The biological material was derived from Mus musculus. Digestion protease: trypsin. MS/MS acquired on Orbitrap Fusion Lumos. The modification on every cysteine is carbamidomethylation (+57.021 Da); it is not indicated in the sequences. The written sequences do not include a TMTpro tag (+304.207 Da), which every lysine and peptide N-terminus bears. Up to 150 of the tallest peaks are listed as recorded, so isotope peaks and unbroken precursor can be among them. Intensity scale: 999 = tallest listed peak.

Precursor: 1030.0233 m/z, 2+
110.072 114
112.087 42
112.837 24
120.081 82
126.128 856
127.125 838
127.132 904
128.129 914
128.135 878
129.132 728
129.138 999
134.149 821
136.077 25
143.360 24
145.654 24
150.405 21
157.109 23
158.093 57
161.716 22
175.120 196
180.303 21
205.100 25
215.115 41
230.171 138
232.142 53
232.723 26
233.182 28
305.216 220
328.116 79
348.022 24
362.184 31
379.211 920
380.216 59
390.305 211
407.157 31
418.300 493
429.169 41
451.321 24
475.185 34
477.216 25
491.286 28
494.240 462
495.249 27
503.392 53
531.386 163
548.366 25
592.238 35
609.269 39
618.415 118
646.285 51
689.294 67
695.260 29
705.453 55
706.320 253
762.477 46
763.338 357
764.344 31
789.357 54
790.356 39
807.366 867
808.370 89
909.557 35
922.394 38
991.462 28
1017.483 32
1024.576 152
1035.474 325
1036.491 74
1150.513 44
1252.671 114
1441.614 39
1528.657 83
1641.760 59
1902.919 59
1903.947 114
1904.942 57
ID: LLSSGFDIDTPDDFGR (0.99)
Molecular formula: C85[13C]7H140N20[15N]2O31
Calculated mass: 2058.0230 Da
Mass error: +4.4 ppm
Share of listed intensity explained: 90%
Bond coverage: 15 of 15
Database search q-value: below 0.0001
Order taken from the database: none
What each peak is: immonium R-NH3 = 112.09; immonium F = 120.08; tag reporter = 126.13; tag reporter = 127.13; tag reporter = 127.13; tag reporter = 128.13; tag reporter = 128.14; tag reporter = 129.13; tag reporter = 129.14; tag reporter = 134.15; y1-H2O = 157.11; y1-NH3 = 158.09; y1 = 175.12; int GF = 205.10; y2-NH3 = 215.12; y2 = 232.14; whole tag = 305.22; int PDD = 328.12; y3-NH3 = 362.18; y3 = 379.21; y3 M+1 = 380.22; a1 = 390.31; int SGFD = 407.16; b1 = 418.30; int PDDF = 475.19; y4-NH3 = 477.22; y4 = 494.24; a2 = 503.39; b2 = 531.39; y5-NH3 = 592.24; y5 = 609.27; b3 = 618.42; y6-NH3 = 689.29; b4 = 705.45; y6 = 706.32; b5 = 762.48; y7-H2O = 789.36; y7-H2O M+1 = 790.36; y7 = 807.37; y7 M+1 = 808.37; b6 = 909.56; y8 = 922.39; y9-H2O = 1017.48; b7 = 1024.58; y9 = 1035.47; y10 = 1150.51; b9 = 1252.67; y13 = 1441.61; y14 = 1528.66; y15 = 1641.76